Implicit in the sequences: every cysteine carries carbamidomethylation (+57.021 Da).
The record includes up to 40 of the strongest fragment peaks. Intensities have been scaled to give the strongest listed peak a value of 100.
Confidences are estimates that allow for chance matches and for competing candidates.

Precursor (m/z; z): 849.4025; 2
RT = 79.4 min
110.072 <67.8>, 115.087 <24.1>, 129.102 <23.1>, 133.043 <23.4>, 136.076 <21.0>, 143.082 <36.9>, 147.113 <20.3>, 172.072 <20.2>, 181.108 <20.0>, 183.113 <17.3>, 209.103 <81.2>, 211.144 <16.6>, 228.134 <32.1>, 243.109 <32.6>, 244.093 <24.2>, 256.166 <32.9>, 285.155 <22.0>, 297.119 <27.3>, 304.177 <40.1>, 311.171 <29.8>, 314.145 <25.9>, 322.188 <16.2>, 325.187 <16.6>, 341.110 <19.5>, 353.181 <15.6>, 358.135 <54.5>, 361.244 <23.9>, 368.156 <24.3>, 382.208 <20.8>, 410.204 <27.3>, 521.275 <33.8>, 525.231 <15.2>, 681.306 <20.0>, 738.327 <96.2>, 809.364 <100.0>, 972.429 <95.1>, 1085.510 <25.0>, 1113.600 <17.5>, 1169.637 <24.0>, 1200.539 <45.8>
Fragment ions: 115.087 (a2); 129.102 (y1-H2O); 133.043 (imm(C(cam))); 136.076 (imm(Y)); 143.082 (b2); 147.113 (y1); 172.072 (internal NG); 228.134 (internal LN); 243.109 (internal NGA); 244.093 (internal GAD); 256.166 (b3); 285.155 (internal LNG); 353.181 (b4-NH3); 358.135 (internal NGAD); 361.244 (y3); 410.204 (b5-NH3); 521.275 (y4); 681.306 (y5); 738.327 (y6); 809.364 (y7); 972.429 (y8); 1085.510 (y9); 1200.539 (y10)
Putative peptide: AALNGADIYAGCCTLK [0.99]
Modified residues: only the fixed ones | Chemical formula: C71H116N20O24S2 | Backbone bonds with an ion: 11 of 15 | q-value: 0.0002 | Residues whose order the peaks leave open: N4-A6, T14-L15

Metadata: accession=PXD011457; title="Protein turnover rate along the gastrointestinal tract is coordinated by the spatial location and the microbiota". The sample was taken from Mus musculus. Experimental condition: fraction: SAX fraction pH 11. Digestion of the proteins employed trypsin. Fragmentation | HCD.